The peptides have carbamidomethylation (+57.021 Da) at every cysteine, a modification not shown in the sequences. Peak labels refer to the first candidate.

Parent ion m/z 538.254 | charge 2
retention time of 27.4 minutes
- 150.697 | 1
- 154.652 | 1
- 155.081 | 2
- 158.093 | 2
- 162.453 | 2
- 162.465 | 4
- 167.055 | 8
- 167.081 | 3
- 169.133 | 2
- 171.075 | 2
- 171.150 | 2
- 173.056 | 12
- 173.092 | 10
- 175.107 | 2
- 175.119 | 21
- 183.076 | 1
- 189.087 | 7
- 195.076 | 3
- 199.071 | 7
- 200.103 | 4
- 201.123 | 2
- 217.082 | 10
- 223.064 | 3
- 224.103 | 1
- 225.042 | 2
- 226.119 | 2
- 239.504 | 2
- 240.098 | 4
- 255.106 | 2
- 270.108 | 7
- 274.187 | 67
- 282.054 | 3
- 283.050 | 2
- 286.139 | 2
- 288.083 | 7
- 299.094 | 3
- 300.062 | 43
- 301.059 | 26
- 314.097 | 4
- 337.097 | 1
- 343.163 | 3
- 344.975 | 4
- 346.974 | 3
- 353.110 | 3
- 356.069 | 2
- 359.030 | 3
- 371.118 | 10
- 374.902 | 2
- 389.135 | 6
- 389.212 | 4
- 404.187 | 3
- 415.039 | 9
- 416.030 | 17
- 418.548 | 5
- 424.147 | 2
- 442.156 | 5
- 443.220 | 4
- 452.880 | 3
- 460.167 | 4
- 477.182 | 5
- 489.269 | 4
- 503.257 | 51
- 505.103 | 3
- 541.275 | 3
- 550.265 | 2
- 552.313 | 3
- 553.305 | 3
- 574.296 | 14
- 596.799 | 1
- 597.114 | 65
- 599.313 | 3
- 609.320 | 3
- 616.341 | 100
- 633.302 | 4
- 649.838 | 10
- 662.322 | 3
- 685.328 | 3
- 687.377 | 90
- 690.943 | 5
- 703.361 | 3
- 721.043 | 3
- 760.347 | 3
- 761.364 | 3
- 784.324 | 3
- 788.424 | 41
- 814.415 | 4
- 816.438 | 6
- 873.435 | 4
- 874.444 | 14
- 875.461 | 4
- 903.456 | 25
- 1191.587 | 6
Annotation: 175.12 = y1, 274.19 = y2, 389.21 = y3, 503.26 = y4, 616.34 = y5, 687.38 = y6, 788.42 = y7, 903.46 = y8, 173.06 = b2, 288.08 = b3, 389.14 = b4, 460.17 = b5, 158.09 = y1-NH3, 599.31 = y5-NH3, 443.22 = y8-H2O++, 371.12 = b4-H2O, 442.16 = b5-H2O, 155.08 = TA-H2O internal, 173.09 = TA internal, 189.09 = DT-CO internal, 199.07 = DT-H2O internal, 217.08 = DT internal, 343.16 = LND internal
Candidates:
  GDDTALNDVR | 0.99
Mods: none
Molecular formula: C42H70N14O19
Calculated mass: 1074.4942 Da
Share of listed intensity explained: 56%
Bond coverage: 8 of 9
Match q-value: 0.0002
Protein: Vitelline membrane outer layer protein 1-like (LOC113060436, A0A6P6LNU0)

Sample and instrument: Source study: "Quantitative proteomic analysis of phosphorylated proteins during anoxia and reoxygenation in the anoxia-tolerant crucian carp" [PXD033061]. The sample comes from Carassius carassius. The sample: material: brain; extract: phosphopeptides (TiO2 enrichment). The protease here was trypsin. The instrument in this experiment was Q Exactive.